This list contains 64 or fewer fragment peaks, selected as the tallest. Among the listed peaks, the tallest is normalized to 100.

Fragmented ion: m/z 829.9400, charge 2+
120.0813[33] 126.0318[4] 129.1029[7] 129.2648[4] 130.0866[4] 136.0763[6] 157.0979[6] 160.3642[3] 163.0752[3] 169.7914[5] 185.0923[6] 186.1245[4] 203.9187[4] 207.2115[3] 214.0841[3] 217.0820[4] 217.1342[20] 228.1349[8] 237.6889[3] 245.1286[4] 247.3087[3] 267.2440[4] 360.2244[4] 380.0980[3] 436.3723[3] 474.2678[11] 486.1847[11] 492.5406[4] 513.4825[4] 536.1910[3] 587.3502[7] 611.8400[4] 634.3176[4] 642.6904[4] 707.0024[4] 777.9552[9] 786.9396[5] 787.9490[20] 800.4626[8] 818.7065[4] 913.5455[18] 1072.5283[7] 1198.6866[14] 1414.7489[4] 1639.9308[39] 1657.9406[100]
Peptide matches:
1. FPSEGDLLNVLNNVK	firm
Modifications: none
Formula: C74H119N19O24
Calculated mass: 1657.8675 Da
Precursor error: -1.3 ppm
Matched intensity: 35%
Bonds covered: 7 of 14
Order not fixed by the main ion series: F1-P2, S3-E4, G5-L7, N9-V10, N13-K15
Ions assigned:
120.0813[33] [immonium F] 126.0318[4] [?] 129.1029[7] [y1-18] 129.2648[4] [?] 130.0866[4] [y1-17] 136.0763[6] [?] 157.0979[6] [?] 160.3642[3] [?] 163.0752[3] [?] 169.7914[5] [?] 185.0923[6] [?] 186.1245[4] [?] 203.9187[4] [?] 207.2115[3] [?] 214.0841[3] [?] 217.0820[4] [?] 217.1342[20] [a2] 228.1349[8] [?] 237.6889[3] [?] 245.1286[4] [b2] 247.3087[3] [?] 267.2440[4] [?] 360.2244[4] [y3] 380.0980[3] [?] 436.3723[3] [?] 474.2678[11] [y4] 486.1847[11] [int(PSEGD)] 492.5406[4] [?] 513.4825[4] [?] 536.1910[3] [?] 587.3502[7] [y5] 611.8400[4] [?] 634.3176[4] [?] 642.6904[4] [?] 707.0024[4] [?] 777.9552[9] [?] 786.9396[5] [?] 787.9490[20] [?] 800.4626[8] [y7] 818.7065[4] [?] 913.5455[18] [y8] 1072.5283[7] [b10] 1198.6866[14] [y11] 1414.7489[4] [y13] 1639.9308[39] [?] 1657.9406[100] [?]

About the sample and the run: Biological source: Exaiptasia diaphana. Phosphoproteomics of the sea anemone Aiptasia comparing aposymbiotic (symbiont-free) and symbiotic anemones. Recorded for this sample: material: whole anemones; extract: TiO2 phosphopeptide enrichment after high pH fractionation. Digestion enzyme: trypsin. Where isotope peaks gave a fragment's charge, it was converted to its singly charged m/z.